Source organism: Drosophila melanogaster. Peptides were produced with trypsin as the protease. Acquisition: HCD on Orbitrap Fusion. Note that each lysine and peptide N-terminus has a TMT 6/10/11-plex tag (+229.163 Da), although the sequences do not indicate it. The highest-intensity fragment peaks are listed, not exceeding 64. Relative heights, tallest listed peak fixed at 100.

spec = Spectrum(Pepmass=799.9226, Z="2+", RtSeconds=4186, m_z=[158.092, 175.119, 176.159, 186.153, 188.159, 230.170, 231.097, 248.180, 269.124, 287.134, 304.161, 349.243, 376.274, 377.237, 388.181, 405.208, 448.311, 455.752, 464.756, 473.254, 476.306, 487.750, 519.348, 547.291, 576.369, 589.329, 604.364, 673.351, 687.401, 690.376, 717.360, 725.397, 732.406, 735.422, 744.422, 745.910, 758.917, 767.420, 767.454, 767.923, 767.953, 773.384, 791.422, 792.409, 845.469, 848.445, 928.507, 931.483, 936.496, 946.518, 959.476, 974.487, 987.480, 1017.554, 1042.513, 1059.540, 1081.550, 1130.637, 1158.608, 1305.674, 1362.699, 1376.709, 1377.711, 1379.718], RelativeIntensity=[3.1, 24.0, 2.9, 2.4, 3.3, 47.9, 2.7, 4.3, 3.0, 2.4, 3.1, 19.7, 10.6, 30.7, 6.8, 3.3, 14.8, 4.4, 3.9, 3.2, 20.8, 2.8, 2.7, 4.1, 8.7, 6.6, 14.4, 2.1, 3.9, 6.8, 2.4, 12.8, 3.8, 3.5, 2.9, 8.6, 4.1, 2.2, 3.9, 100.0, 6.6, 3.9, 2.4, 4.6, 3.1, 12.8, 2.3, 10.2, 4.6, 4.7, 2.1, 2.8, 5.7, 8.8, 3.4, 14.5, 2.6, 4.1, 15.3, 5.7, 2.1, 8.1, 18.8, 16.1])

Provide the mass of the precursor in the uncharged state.
1597.831 Da, the result of (m/z minus 1.00728) times 2.

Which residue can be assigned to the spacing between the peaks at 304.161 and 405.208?
The separation is 101.047, consistent with threonine (T) at residue mass 101.048.

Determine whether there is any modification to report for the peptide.
Yes, the peptide has oxidation on M4.

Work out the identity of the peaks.
y1 +R 175.119, y2 +E 304.161, y3 +T 405.208, y5 +AI 589.329, y6 +T 690.376, y7 +T 791.422, y8 +G 848.445, b1 +F 377.237, b2 +V 476.306, b3 +Q 604.364, b8 1081.550, y1-17 158.092, y2-17 287.134, y3-17 388.181, y6-17 673.351, y9-64 931.483, y10-64 1059.540, y11-64 1158.608, b4-64 687.401, b5-64 744.422, b6-64 845.469, b7-64 946.518, b8-64 1017.554, b9-64 1130.637, a1 349.243, a2 448.311, a3 576.369, precursor-64(2+) 767.923, whole tag 230.170

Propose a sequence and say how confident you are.
- FVQM[Oxidation]GTTAITER: 99%

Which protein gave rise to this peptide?
Probable cytochrome P450 6a20 (Cyp6a20, Q9V773), residues 205 to 216.